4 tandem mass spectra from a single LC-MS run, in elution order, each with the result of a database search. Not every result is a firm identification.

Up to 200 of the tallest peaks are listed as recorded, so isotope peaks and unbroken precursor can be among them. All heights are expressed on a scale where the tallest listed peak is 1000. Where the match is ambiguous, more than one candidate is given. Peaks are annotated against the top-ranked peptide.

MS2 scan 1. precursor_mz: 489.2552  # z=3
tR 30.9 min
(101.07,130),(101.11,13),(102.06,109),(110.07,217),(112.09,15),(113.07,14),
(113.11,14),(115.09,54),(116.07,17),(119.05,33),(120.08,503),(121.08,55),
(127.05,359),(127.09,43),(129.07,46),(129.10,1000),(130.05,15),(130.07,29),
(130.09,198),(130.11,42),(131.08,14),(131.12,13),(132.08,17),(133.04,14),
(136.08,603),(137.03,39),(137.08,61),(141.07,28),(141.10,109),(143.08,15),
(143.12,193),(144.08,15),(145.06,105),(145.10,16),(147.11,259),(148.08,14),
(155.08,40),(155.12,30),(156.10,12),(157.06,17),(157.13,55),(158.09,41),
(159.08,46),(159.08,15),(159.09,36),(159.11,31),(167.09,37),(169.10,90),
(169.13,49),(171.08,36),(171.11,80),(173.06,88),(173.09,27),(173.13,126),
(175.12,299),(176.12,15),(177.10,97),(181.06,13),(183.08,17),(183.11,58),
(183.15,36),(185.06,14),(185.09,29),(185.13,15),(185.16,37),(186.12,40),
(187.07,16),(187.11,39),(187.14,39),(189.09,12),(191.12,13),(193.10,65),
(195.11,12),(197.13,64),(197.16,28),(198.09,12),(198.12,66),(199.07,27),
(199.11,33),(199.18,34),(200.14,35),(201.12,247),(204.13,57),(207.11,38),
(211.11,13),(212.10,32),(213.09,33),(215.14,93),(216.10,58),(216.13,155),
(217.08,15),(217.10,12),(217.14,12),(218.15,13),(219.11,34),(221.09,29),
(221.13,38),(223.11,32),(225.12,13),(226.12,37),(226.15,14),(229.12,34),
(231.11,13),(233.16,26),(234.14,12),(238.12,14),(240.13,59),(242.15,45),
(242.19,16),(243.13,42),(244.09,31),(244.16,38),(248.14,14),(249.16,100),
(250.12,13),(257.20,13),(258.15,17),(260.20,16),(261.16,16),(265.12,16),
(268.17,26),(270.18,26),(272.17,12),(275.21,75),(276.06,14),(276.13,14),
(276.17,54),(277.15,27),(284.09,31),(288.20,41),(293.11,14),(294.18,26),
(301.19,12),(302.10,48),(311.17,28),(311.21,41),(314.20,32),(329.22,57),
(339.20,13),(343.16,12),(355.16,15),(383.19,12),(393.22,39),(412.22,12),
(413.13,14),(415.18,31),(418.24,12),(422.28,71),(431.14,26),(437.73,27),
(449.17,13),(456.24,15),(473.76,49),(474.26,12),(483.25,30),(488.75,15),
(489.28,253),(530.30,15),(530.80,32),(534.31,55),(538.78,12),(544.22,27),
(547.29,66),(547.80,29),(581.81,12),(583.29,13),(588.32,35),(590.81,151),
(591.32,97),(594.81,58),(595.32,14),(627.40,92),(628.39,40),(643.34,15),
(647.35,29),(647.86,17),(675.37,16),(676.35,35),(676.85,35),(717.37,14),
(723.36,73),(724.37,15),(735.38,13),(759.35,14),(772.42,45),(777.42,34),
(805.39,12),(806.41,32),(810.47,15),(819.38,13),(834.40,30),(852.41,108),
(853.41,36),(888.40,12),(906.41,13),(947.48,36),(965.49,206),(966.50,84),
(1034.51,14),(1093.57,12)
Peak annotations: 147.11 y1+ +K; 275.21 y2+ +K; 422.28 y3+ +F; 723.36 y5+ +D[Carbamidomethyl]E; 852.41 y6+ +E; 965.49 y7+ +L; 483.25 y7++; 1093.57 y8+ +K; 547.29 y8++; 590.81 y9++ +S; 647.35 y10++ +I; 173.06 b2+ +GD; 129.10 y1-H2O+; 130.09 y1-NH3+; 257.20 y2-H2O+; 834.40 y6-H2O+; 947.48 y7-H2O+; 538.78 y8-NH3++; 581.81 y9-H2O++; 355.16 b4-H2O+; 145.06 a2+; 258.15 a3+; 311.21 internal-ISK-H2O; 329.22 internal-ISK; 413.13 internal-ED[Carbamidomethyl]E-H2O; 415.18 internal-LED[Carbamidomethyl]; 431.14 internal-ED[Carbamidomethyl]E; 449.17 internal-D[Carbamidomethyl]EF; 544.22 internal-LED[Carbamidomethyl]E; 101.11 immonium K; 102.06 immonium E; 120.08 immonium F; 121.08 immonium F isotope; 547.80 y8++ isotope; 591.32 y9++ isotope; 647.86 y10++ isotope; 724.37 y5+ isotope; 853.41 y6+ isotope; 966.50 y7+ isotope
Matches: {"GDISKLED[Carbamidomethyl]EFKK": "40%", "GDISKLEDE[Carbamidomethyl]FKK": "35%"}

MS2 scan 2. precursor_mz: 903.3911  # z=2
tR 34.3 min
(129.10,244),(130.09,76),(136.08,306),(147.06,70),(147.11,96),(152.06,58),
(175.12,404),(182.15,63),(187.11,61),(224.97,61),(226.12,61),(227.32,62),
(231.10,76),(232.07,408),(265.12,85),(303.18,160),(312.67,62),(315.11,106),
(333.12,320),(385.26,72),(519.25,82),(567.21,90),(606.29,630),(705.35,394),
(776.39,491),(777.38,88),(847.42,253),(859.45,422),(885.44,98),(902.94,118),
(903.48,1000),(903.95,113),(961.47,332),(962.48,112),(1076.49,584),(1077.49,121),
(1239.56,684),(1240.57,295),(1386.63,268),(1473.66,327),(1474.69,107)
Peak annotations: 175.12 y1+ +R; 303.18 y2+ +Q; 519.25 y4+ +SE; 606.29 y5+ +S; 705.35 y6+ +V; 776.39 y7+ +A; 847.42 y8+ +A; 961.47 y9+ +N; 1076.49 y10+ +D; 1239.56 y11+ +Y; 1386.63 y12+ +F; 1473.66 y13+ +S; 232.07 b2+ +[Carbamyl]-MG; 333.12 b3+ +T; 315.11 b3-H2O+; 147.06 a1+; 187.11 internal-VS; 136.08 immonium Y; 962.48 y9+ isotope; 1077.49 y10+ isotope; 1240.57 y11+ isotope
Matches: {"[Carbamyl]-MGTSFYDNAAVSSEQR": "85%"}
Chemical formula: C74H112N22O29S | Bonds covered: 13 of 15 | Stretches of unproven order: M1-G2, S13-E14

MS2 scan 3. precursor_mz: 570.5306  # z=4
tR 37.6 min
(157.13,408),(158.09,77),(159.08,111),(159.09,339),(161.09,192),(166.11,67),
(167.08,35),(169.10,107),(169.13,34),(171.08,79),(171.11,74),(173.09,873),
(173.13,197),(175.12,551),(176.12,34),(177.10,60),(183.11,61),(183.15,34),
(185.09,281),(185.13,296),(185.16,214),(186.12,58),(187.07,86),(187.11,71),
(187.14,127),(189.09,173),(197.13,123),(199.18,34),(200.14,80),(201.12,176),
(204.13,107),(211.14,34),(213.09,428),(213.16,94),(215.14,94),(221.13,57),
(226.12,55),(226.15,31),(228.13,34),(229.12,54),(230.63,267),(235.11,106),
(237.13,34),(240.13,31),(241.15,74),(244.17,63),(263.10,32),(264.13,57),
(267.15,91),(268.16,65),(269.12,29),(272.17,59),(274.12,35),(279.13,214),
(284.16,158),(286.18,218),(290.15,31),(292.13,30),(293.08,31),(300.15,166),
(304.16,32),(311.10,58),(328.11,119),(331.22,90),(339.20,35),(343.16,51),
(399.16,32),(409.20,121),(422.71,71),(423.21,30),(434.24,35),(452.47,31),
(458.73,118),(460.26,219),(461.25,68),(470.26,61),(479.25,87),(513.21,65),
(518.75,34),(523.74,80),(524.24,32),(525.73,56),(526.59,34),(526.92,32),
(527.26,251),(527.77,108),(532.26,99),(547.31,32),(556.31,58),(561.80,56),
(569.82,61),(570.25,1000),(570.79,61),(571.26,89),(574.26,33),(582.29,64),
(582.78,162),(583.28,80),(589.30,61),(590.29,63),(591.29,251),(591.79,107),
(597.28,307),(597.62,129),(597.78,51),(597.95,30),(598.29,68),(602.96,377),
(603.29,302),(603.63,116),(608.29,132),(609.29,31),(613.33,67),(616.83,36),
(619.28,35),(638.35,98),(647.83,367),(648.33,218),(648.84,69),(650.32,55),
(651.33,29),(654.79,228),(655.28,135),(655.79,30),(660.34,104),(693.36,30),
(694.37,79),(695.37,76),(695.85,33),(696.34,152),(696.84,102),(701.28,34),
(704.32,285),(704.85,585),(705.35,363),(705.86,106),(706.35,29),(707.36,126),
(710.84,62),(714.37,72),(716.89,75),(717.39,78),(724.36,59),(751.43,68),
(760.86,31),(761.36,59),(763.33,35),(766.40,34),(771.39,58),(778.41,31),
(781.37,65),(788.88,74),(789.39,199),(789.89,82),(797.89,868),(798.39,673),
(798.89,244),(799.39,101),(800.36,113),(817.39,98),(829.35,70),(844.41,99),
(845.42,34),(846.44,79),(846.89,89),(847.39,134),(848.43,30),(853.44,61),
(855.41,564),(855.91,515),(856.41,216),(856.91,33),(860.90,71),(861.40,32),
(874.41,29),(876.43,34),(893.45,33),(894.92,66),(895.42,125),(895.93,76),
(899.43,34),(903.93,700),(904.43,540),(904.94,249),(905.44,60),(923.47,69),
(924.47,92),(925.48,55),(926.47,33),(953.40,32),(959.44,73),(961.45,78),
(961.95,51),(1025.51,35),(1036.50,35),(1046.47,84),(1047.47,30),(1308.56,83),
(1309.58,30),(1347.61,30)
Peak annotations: 175.12 y1+ +R; 331.22 y2+ +R; 166.11 y2++; 460.26 y3+ +E; 230.63 y3++; 817.39 y7+; 409.20 y7++; 458.73 y8++ +V; 527.26 y9++ +H; 591.29 y10++ +Q; 647.83 y11++ +L; 704.85 y12++ +N; 797.89 y13++ +W; 532.26 y13+++; 855.41 y14++ +D; 903.93 y15++ +P; 602.96 y15+++; 961.45 y16++ +D; 173.09 b2+ +TA; 286.18 b3+ +L; 158.09 y1-NH3+; 800.36 y7-NH3+; 899.43 y8-NH3+; 1036.50 y9-NH3+; 518.75 y9-NH3++; 582.29 y10-H2O++; 582.78 y10-NH3++; 695.85 y12-H2O++; 696.34 y12-NH3++; 788.88 y13-H2O++; 789.39 y13-NH3++; 846.89 y14-NH3++; 894.92 y15-H2O++; 895.42 y15-NH3++; 268.16 b3-H2O+; 339.20 b4-H2O+; 157.13 internal-AL-CO; 159.08 internal-AD-CO; 185.09 internal-DP-CO; 185.13 internal-AL; 187.07 internal-AD; 200.14 internal-NL-CO; 213.09 internal-DP; 228.13 internal-NL; 237.13 internal-HV; 300.15 internal-LAD; 328.11 internal-DPD; 399.16 internal-PDW; 513.21 internal-PDWN; 159.09 immonium W; 176.12 y1+ isotope; 527.77 y9++ isotope; 583.28 y10-NH3++ isotope; 591.79 y10++ isotope; 603.29 y15+++ isotope; 603.63 y15+++ 2nd isotope; 648.33 y11++ isotope; 648.84 y11++ 2nd isotope; 696.84 y12-NH3++ isotope; 705.35 y12++ isotope; 705.86 y12++ 2nd isotope; 789.89 y13-NH3++ isotope; 798.39 y13++ isotope; 798.89 y13++ 2nd isotope; 847.39 y14-NH3++ isotope; 855.91 y14++ isotope; 856.41 y14++ 2nd isotope; 856.91 y14++ 3rd isotope; 895.93 y15-NH3++ isotope; 904.43 y15++ isotope; 904.94 y15++ 2nd isotope; 905.44 y15++ 3rd isotope; 961.95 y16++ isotope
Matches: {"TALADPDWNLQHVGQGDERR with an M+1 precursor": "99%"}
Chemical formula: C96H148N32O33 | Bonds covered: 15 of 19 | Stretches of unproven order: T1-A2, G14-D17

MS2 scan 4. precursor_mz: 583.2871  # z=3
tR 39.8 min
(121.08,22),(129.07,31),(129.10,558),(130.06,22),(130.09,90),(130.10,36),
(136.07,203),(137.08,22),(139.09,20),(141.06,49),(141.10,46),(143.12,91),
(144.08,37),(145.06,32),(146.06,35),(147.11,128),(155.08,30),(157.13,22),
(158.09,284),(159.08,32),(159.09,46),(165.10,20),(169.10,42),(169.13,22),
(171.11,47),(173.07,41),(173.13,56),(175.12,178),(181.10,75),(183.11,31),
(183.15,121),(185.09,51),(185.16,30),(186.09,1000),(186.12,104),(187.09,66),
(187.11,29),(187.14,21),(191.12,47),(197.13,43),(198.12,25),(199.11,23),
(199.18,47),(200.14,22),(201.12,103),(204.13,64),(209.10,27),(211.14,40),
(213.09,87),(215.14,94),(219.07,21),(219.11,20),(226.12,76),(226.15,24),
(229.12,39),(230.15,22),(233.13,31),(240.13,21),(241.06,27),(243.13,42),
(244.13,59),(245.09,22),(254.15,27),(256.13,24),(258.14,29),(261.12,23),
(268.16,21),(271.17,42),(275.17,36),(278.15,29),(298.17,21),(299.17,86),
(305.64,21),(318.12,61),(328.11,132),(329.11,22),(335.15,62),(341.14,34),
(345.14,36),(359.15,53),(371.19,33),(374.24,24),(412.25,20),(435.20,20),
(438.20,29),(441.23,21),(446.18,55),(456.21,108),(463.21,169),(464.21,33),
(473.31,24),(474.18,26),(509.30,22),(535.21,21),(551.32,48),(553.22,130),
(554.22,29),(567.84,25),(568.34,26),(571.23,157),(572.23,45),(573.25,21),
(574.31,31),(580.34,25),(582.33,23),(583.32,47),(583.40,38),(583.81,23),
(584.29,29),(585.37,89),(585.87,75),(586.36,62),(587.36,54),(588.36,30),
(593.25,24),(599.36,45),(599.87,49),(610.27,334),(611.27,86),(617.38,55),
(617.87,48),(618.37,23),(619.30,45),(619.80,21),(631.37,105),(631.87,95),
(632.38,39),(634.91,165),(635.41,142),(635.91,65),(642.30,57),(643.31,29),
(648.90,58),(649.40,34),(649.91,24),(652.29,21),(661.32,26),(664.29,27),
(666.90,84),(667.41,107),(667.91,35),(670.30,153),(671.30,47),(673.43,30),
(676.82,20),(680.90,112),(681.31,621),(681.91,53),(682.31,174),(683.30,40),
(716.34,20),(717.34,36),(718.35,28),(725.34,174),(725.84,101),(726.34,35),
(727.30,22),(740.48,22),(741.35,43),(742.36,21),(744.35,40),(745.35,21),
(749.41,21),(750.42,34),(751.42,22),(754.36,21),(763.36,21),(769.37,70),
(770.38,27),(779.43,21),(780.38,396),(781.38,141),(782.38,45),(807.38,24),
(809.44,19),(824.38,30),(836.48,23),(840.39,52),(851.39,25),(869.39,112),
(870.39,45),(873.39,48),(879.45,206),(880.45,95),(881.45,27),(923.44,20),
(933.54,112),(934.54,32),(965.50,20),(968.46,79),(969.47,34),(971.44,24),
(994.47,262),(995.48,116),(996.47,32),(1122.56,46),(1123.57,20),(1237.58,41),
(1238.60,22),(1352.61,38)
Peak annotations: 175.12 y1+ +R; 335.15 y2+ +C[Carbamidomethyl]; 463.21 y3+ +Q; 610.27 y4+ +F; 305.64 y4++; 681.31 y5+ +A; 780.38 y6+ +V; 879.45 y7+ +V; 994.47 y8+ +D; 1122.56 y9+ +K; 1237.58 y10+ +D; 619.30 y10++; 1352.61 y11+ +D; 676.82 y11++; 725.34 y12++ +P; 129.07 b1+ +[Carbamidomethyl]-A; 186.09 b2+ +G; 299.17 b3+ +L; 754.36 b7+; 869.39 b8+ +D; 435.20 b8++; 968.46 b9+ +V; 318.12 y2-NH3+; 446.18 y3-NH3+; 593.25 y4-NH3+; 664.29 y5-NH3+; 716.34 y12-H2O++; 851.39 b8-H2O+; 158.09 a2+; 271.17 a3+; 143.12 internal-GL-CO; 171.11 internal-GL; 183.15 internal-LP-CO; 185.09 internal-PD-CO; 191.12 internal-AF-CO; 211.14 internal-LP; 213.09 internal-PD; 219.11 internal-AF; 244.13 internal-DK; 268.16 internal-GLP; 328.11 internal-PDD; 359.15 internal-DDK; 456.21 internal-PDDK; 474.18 internal-DDKD; 571.23 internal-PDDKD; 670.30 internal-PDDKDV; 187.09 b2+ isotope; 329.11 internal-PDD isotope; 464.21 y3+ isotope; 611.27 y4+ isotope; 619.80 y10++ isotope; 671.30 internal-PDDKDV isotope; 682.31 y5+ isotope; 725.84 y12++ isotope; 726.34 y12++ 2nd isotope; 781.38 y6+ isotope; 782.38 y6+ 2nd isotope; 870.39 b8+ isotope; 880.45 y7+ isotope; 881.45 y7+ 2nd isotope; 969.47 b9+ isotope; 995.48 y8+ isotope; 996.47 y8+ 2nd isotope; 1238.60 y10+ isotope
Matches: {"[Carbamidomethyl]-AGLPDDKDVVAFQC[Carbamidomethyl]R": "85%"}
Chemical formula: C74H118N22O25S | Bonds covered: 14 of 14 | Stretches of unproven order: none

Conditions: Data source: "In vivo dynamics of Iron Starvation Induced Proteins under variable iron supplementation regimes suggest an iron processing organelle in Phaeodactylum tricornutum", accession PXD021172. Taxon: Phaeodactylum tricornutum. Cells grown in Mf medium, then 3 days iron-deficient ± 1 µM Ga(III)-DFCH; sonication with digitonin, acetone precipitation, trypsin digestion, ZipTip desalting; nanoLC C18 50 cm, 2 h gradient, Q Exactive Plus, HCD Top20 DDA. Sample details: material: cells. The peptides come from proteins digested with trypsin. Acquisition instrument: Q Exactive Plus.